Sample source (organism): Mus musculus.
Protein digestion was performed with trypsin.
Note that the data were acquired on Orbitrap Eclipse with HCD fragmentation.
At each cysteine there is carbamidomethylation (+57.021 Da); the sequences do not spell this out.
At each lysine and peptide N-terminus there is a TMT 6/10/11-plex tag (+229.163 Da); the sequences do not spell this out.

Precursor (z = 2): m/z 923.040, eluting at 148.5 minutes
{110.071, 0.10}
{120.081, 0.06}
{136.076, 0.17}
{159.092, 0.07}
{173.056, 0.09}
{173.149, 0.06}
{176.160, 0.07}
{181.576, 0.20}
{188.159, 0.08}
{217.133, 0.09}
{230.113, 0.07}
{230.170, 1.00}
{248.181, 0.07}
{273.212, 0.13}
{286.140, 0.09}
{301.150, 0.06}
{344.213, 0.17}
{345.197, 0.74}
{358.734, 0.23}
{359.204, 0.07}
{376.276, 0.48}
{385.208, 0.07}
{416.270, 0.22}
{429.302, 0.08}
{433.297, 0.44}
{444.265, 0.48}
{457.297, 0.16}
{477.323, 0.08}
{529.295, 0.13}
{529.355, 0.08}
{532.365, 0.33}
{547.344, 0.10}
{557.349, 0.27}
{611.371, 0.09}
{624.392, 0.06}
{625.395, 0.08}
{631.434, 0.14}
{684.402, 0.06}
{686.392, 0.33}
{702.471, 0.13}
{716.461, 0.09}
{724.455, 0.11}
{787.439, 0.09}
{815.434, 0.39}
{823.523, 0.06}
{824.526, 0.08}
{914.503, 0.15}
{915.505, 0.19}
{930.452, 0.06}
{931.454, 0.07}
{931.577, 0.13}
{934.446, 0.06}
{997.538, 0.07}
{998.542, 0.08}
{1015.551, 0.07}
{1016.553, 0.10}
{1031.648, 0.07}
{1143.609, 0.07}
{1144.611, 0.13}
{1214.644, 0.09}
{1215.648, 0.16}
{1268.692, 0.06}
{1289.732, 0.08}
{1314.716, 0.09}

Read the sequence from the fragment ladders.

The precursor has m/z 923.040 and charge 2+, which gives a neutral mass of 1844.065 Da.

Here is the y series, read from the C-terminus and starting from water plus a proton (19.018):
y1 376.276: +357.258 = K(+229.16)
y2 433.297: +57.021 = G
y3 532.365: +99.068 = V
y4 631.434: +99.069 = V
y5 702.471: +71.037 = A
y7 931.577: +229.106 = a gap that may be Q + T (this step gives no order)
From the last y ion to the intact peptide (MH+): 913.50 = a gap, left open

b series, reading in from the N-terminus, initial value a proton (1.007):
b1 345.197: +344.190 = D with the terminal +229.16
b2 444.265: +99.068 = V
b3 557.349: +113.084 = L/I
b4 686.392: +129.043 = E
b5 815.434: +129.042 = E
b6 914.503: +99.069 = V
b7 1015.551: +101.048 = T
b8 1143.609: +128.058 = Q
b9 1214.644: +71.035 = A

The matched sequence, DVIEEVTQAVVGK, has a theoretical mass of 1844.066 Da. The ladders do not distinguish L from I.

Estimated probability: 99%
Interpreted peaks: int(TQ) at 230.113, whole tag at 230.170, int(TQA) at 301.150, b1 at 345.197, y1 at 376.276, a2 at 416.270, y2 at 433.297, b2 at 444.265, a3 at 529.355, y3 at 532.365, b3 at 557.349, y4 at 631.434, b4 at 686.392, y5 at 702.471, a5 at 787.439, b5 at 815.434, b6 at 914.503, y7 at 931.577, b7-H2O at 997.538, b7-H2O M+1 at 998.542, b7 at 1015.551, b8 at 1143.609, b9 at 1214.644